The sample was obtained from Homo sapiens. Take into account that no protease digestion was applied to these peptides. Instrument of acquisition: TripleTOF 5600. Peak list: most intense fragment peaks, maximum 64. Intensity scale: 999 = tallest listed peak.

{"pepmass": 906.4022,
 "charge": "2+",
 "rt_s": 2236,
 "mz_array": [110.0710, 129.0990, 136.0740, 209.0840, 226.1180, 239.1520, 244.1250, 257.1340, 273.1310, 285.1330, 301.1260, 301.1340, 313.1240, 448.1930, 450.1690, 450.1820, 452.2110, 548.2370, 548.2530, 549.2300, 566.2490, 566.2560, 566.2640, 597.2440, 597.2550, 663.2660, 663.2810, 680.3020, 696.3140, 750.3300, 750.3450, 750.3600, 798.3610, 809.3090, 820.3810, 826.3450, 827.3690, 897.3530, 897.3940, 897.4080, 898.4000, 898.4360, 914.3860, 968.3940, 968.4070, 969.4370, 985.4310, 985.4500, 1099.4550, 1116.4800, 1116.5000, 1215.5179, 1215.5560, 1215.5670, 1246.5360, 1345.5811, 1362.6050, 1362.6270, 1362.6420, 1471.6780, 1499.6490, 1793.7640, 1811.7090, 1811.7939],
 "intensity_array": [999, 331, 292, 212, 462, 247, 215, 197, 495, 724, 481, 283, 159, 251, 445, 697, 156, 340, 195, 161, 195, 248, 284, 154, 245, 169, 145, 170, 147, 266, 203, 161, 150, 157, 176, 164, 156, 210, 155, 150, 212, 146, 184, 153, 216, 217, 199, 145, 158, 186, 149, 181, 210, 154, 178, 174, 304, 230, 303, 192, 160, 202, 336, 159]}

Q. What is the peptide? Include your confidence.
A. (pyro)-QPDKNNYAAMVFHYM
Confidence in the match: confident, 99%

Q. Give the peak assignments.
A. immonium H at 110.07; internal FH at 285.13; y3 at 450.18; internal HY-CO at 273.13; internal HY at 301.13; b12 at 1362.61; immonium Y at 136.07; internal FHY at 448.19; b5 at 566.26; y8 at 969.44; b9-NH3 at 968.41; internal DK at 244.13; b2 at 209.08; y7 at 898.40; b11 at 1215.56; b13++ at 750.35; b9 at 985.43; b5-H2O at 548.25; y12-NH3 at 1471.68; b10 at 1116.48; b8 at 914.39; y10 at 1246.54; b12-NH3 at 1345.58; b6 at 680.30; b6-NH3 at 663.27; b7-NH3 at 826.35; b5-NH3 at 549.23; b13 at 1499.65; p at 1811.79; y2 at 313.12; b10-NH3 at 1099.46; b4 at 452.21; y6 at 827.37; p-H2O++ at 897.39; y4 at 597.24; y5 at 696.31

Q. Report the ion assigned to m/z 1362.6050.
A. The m/z 1362.6050 peak is b12, meaning the first 12 residues (QPDKNNYAAMVF), charge 1+.

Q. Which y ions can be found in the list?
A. y2, y3, y4, y5, y6, y7, y8 and y10.

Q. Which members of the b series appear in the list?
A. b2, b4, b5, b6, b8, b9, b10, b11, b12 and b13.

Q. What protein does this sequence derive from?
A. Voltage-gated hydrogen channel 1 (HVCN1, Q96D96), residues 128 to 142.